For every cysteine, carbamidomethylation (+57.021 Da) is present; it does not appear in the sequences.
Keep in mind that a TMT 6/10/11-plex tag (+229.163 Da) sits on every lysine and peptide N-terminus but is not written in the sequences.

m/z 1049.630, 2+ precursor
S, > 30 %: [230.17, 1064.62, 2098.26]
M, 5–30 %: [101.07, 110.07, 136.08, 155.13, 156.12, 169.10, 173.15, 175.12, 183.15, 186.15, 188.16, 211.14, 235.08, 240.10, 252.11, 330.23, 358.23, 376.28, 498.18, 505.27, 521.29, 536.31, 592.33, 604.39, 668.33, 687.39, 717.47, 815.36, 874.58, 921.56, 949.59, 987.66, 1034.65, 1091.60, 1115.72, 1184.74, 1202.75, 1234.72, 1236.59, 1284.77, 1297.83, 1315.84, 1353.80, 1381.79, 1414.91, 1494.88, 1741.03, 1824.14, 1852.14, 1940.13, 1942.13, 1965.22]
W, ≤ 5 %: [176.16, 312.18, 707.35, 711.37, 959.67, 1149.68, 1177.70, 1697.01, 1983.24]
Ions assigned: 101.07 immonium Q, 136.08 immonium Y, 230.17 tag ion, 330.23 a1, 358.23 b1, 521.29 b2, 592.33 b3, 604.39 y3, 717.47 y4, 921.56 y6, 949.59 b4, 1034.65 y7, 1064.62 b5, 1149.68 y8, 1177.70 b6, 1234.72 b7, 1353.80 a8, 1381.79 b8, 1494.88 b9, 1741.03 y11, 1824.14 a10, 1852.14 b10, 1965.22 b11, 2098.26 precursor
Putative peptide: QYAKDIGFIKLD
ID confidence: confident
Modified residues: only the fixed ones
Molecular formula: C90[13C]12H163N18[15N]3O25
Theoretical neutral mass: 2097.2443 Da
Intensity explained: 53%
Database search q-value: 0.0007
Organism: Homo sapiens
Observed mass: 2097.245 Da
Stretches of unproven order: none

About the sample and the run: Organism(s): Homo sapiens. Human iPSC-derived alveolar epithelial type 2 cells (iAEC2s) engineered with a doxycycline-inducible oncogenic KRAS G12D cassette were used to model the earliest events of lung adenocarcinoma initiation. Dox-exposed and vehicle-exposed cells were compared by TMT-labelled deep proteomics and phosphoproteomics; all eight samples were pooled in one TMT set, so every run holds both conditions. Sample details: strain: iPSC line with NKX2-1 GFP and SFTPC tdTomato reporters; material: iPSC-derived alveolar epithelial type 2 cells; genotype: doxycycline-inducible KRAS G12D in AAVS1; extract: whole proteome; tmt mix: doxycycline vs vehicle. The digest was prepared with trypsin. Data acquired on Q Exactive HF-X. Note that fragments of known charge are reported as if singly charged.